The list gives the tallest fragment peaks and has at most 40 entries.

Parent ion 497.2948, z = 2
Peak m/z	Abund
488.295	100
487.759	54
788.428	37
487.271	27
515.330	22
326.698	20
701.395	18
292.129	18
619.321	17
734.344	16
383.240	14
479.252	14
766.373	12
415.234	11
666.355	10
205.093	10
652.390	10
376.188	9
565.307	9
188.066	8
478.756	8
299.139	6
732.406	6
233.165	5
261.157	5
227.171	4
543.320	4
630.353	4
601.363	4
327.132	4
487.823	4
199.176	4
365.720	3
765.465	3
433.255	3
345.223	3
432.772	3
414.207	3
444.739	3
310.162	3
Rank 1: EVLHGLIGR (99%)
Mods: none | Mass error: -1.7 ppm | Residues the ladder does not order: G5-L6, I7-R9
Marked peaks:
mz,ion
488.295,precursor-H2O^2
515.330,y5
326.698,y6^2
383.240,y7^2
479.252,b4
652.390,y6
765.465,y7
345.223,y3
432.772,y8^2

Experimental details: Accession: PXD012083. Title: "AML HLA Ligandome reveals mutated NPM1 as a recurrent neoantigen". Origin (species): Homo sapiens. Experimental condition: material: peripheral blood mononuclear cells; clinical group: acute myeloid leukemia; extract: HLA-bound peptides (immunoprecipitation). The spectra come from peptides that were not subjected to protease digestion. Note that fragmentation was by CID.